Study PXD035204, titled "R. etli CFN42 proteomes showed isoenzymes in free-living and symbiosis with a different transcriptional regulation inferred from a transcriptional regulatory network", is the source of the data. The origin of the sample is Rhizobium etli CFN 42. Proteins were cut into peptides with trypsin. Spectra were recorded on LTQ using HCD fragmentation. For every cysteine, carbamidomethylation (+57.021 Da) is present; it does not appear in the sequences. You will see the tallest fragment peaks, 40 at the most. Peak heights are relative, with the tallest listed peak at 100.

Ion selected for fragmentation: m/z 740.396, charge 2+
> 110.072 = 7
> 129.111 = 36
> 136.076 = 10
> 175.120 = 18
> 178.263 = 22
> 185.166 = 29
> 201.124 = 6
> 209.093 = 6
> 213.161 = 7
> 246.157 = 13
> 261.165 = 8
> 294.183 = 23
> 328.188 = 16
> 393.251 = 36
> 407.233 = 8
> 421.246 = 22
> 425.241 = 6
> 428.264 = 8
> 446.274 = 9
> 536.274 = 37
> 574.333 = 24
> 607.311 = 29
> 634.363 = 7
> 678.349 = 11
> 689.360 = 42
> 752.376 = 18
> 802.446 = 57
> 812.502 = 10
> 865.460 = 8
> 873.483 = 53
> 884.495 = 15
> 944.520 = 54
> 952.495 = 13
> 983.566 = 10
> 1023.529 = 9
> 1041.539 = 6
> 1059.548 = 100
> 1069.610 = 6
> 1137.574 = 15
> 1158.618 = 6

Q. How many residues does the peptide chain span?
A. A total of 14 residues.

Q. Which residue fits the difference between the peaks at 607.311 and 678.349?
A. The gap comes to 71.038. The residue that fits is alanine (A), residue mass 71.037.

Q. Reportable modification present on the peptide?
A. Yes, the peptide is modified: cyclisation to pyroglutamate on the N-terminus.

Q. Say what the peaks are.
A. 1059.548 is y10, 802.446 is y7, 944.520 is y9, 873.483 is y8, 689.360 is y6, 536.274 is b5, 393.251 is a4, 185.166 is internal LV-CO, 607.311 is b6, 574.333 is y5, 294.183 is a3, 421.246 is b4, 175.120 is y1, 328.188 is internal LVD, 246.157 is y2, 678.349 is b7, 446.274 is y4, 428.264 is y4-H2O, 213.161 is internal LV, 1041.539 is y10-H2O, 201.124 is internal TV, 209.093 is b2, 1158.618 is y11, 425.241 is internal PLVD

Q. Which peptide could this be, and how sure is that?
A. [-17.0265]-QPLVDAALDQTVAR - almost certain

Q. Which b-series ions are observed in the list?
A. b2, b4, b5, b6 and b7.

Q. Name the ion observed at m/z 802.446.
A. m/z 802.446 is assigned as y7, that is, the last 7 residues (LDQTVAR), charge 1+.

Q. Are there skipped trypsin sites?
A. No.

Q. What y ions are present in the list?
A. y1, y2, y4, y5, y6, y7, y8, y9, y10 and y11.